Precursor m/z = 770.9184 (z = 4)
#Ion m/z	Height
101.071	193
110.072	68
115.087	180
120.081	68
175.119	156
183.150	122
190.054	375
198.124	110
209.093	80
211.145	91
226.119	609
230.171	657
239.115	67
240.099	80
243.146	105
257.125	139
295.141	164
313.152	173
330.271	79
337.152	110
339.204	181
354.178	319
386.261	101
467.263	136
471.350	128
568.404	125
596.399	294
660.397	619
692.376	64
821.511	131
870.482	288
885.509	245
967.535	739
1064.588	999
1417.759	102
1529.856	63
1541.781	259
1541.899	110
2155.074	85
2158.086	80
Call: [Acetyl]-M[Oxidation]LK[TMT6plex]PQPLQQPSQPQQPPPTQQAVAR
Chance of being right: 90%
Mods: acetylation on the N-terminus, oxidation on M1 and a TMT 6/10/11-plex tag on K3 | Elemental formula: C132[13C]4H223N38[15N]O40S | Theoretical neutral mass: 3079.6440 Da | Precursor mass error: +0.2 ppm | Explained intensity: 82% | Backbone bonds with an ion: 8 of 24 | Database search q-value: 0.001 | Source protein: Ataxin-2-like protein (ATXN2L, Q8WWM7) | Protein positions: 1-25 | Taxon: Homo sapiens | Observed mass: 3079.644 Da
Interpreted peaks:
101.071 imm(Q)
175.119 y1
183.150 internal-PL-CO
190.054 b1
198.124 internal-PQ-CO
211.145 internal-PL
226.119 internal-PQ
230.171 tag ion
257.125 internal-QQ
295.141 internal-QPS-H2O
313.152 internal-QPS
339.204 internal-QPL
354.178 internal-QQP
467.263 internal-QPLQ
471.350 internal-LK[TMT6plex]
568.404 internal-LK[TMT6plex]P
596.399 b3-CH4SO
660.397 b3
692.376 internal-PQPLQQ
821.511 b5-CH4SO
870.482 y8
885.509 b5
967.535 y9
1064.588 y10
1417.759 y13

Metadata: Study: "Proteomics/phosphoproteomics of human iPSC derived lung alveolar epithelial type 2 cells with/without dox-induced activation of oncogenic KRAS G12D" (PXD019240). This one is from Homo sapiens. Sample conditions: strain: iPSC line with NKX2-1 GFP and SFTPC tdTomato reporters; material: iPSC-derived alveolar epithelial type 2 cells; genotype: doxycycline-inducible KRAS G12D in AAVS1; extract: whole proteome; tmt mix: doxycycline vs vehicle. The digest was prepared with trypsin. Spectra from Q Exactive HF-X. Processing: isotope clusters collapsed and converted to charge 1; other peaks left as measured.